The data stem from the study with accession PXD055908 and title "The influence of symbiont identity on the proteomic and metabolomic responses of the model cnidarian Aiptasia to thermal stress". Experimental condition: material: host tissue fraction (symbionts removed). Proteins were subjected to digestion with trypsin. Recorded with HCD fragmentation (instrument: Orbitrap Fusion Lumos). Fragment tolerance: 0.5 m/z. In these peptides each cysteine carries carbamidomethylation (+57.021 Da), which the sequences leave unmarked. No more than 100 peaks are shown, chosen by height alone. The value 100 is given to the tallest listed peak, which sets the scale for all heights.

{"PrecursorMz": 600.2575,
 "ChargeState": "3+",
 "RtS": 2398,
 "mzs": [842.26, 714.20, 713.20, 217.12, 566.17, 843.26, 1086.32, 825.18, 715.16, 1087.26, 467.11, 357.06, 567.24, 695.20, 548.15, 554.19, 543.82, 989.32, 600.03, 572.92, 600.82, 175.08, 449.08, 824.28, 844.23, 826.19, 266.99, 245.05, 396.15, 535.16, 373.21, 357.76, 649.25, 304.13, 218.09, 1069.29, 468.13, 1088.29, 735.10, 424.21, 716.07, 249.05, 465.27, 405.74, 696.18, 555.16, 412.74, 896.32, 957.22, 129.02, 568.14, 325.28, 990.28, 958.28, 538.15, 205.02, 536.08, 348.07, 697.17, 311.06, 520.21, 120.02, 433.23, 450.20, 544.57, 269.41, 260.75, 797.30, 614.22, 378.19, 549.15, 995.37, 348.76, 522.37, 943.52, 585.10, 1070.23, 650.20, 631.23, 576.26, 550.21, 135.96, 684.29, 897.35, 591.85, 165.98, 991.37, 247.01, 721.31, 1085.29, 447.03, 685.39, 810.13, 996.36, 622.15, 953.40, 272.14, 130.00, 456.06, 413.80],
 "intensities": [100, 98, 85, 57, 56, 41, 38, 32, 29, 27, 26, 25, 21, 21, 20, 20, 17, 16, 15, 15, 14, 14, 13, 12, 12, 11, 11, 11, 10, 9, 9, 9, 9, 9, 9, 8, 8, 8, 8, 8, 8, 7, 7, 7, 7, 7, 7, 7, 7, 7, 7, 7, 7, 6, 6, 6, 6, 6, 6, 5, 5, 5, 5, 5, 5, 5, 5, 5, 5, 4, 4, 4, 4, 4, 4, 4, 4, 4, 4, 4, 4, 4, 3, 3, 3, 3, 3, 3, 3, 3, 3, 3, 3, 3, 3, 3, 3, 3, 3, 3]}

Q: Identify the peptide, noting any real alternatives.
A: EHEAVM[+15.9949]PFQCSYER
Probability: 0.99

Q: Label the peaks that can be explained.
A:
mz,ion
120.02,F immonium
135.96,Y immonium
175.08,y1
249.05,b2-H2O
266.99,b2
304.13,y2
357.06,b6 2+
357.76,y5 2+
396.15,b3
405.74,b7 2+
449.08,b4-H2O or y3-H2O
467.11,y3 or b4
543.82,y8 2+
548.15,b5-H2O
549.15,b5-H2O iso1
554.19,y4
555.16,y4 iso1
566.17,b5
567.24,b5 iso1
695.20,b6-H2O
713.20,b6
714.20,y5
715.16,y5 iso1
824.28,y6-H2O
842.26,y6
843.26,y6 iso1
989.32,y7
990.28,y7 iso1
1086.32,y8
1087.26,y8 iso1

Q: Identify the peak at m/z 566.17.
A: The peak at m/z 566.17 is the ion b5, which here means the first 5 residues (EHEAV), charge 1+.